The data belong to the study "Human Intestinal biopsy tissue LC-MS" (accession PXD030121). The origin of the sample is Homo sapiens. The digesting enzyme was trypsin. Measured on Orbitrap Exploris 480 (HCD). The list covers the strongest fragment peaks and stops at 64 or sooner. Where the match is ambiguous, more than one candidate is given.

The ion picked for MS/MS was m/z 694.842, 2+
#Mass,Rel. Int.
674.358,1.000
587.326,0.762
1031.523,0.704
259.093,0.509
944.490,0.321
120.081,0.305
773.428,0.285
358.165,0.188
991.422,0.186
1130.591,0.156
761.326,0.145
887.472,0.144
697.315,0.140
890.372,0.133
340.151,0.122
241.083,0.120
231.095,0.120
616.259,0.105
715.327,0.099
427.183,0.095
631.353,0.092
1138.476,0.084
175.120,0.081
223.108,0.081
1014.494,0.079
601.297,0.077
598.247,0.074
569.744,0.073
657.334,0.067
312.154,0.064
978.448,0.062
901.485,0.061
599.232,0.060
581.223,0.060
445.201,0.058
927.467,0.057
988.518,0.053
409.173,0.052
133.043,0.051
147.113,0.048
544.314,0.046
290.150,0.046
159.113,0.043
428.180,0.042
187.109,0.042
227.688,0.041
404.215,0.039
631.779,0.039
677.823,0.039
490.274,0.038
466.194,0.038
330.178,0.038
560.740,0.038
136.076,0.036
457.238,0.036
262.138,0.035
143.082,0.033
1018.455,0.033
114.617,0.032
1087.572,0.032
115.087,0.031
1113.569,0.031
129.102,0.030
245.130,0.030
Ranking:
- EEVVEEGAK(carb)EAR (confidence 25%)
- another sequence or form (confidence 75%)
Annotation:
y1	175.120
a2	231.095
b2-H2O	241.083
b2	259.093
b3-H2O	340.151
b3	358.165
b4	457.238
y6-NH3	657.334
y6	674.358
b6-H2O	697.315
b6	715.327
b9	1014.494
y9	1031.523
y10-NH3	1113.569
y10	1130.591